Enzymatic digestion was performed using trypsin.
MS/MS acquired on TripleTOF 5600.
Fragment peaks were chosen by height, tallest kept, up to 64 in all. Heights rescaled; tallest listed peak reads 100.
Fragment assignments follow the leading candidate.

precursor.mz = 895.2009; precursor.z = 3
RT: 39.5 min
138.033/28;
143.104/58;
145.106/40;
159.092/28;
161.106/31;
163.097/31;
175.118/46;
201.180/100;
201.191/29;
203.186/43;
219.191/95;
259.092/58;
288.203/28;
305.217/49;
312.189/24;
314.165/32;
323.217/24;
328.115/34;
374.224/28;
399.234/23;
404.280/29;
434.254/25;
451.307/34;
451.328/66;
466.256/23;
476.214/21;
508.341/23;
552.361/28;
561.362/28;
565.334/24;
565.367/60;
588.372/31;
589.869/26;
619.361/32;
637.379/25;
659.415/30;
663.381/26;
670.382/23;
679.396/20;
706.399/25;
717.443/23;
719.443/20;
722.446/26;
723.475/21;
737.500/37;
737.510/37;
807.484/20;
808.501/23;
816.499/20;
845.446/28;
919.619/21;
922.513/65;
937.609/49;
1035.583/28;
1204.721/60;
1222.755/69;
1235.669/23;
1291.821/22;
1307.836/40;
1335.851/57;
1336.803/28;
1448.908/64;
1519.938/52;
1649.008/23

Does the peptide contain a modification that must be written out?
Yes, it has an iTRAQ 8-plex tag on the N-terminus, an iTRAQ 8-plex tag on K1, deamidation on N12 and an iTRAQ 8-plex tag on K17.

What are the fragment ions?
508.341: y2, 565.367: y3, 807.484: y5, 922.513: y6, 1035.583: y7, 1235.669: y9, 737.510: b1, 561.362: b5^2, 1222.755: b6, 1335.851: b7, 1448.908: b8, 1519.938: b9, 1649.008: b10, 919.619: b3-H2O, 552.361: b5-H2O^2, 659.415: b7-H2O^2, 816.499: b10-NH3^2

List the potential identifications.
[+304.2054]-K[+304.2054]LSPSTLLAELN[+0.9840]EIGGK[+304.2054]
ID confidence: 99%